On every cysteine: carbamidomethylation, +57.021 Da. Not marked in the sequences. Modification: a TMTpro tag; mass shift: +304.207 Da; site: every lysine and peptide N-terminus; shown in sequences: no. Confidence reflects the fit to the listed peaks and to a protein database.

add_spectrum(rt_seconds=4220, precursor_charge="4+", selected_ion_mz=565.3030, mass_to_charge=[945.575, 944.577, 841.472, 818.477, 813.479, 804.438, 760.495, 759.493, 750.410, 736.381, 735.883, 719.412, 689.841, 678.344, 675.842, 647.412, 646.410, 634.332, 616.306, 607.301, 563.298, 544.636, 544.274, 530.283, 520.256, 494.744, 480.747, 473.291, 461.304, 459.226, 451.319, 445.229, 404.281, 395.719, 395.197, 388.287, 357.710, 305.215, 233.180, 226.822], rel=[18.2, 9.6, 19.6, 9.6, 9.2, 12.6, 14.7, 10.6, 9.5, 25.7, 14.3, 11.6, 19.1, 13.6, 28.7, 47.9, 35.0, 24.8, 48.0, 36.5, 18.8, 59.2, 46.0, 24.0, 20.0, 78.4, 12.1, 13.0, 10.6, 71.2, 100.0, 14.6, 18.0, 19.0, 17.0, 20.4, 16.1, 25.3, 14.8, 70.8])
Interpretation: TMHDQAVSGFIANMK, 0.99
Calculated mass: 2257.1844 Da
Explained intensity: 41%
Bonds covered: 7 of 14
Protein match: Uncharacterized protein (Bd0401, Q6MQQ9)
Taxon: Bdellovibrio bacteriovorus
Stretches of unproven order: T1-D4, S8-G9, I11-M14
Annotated peaks:
305.215	intact tag
395.197	b4^2
451.319	y1
459.226	b5^2
494.744	b6^2
544.274	b7^2
607.301	b9-H2O^2
616.306	b9^2
689.841	b10^2
750.410	y4-NH3

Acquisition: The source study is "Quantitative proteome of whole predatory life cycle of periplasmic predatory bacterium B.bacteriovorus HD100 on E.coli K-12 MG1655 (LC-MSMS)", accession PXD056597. Origin (species): Bdellovibrio bacteriovorus HD100. Recorded for this sample: strain: HD100 and K-12 MG1655; material: cell pellet; genotype: wild type; medium: Ca/HEPES buffer. The protease used was trypsin. The experiment used Orbitrap Fusion Lumos as its mass spectrometer.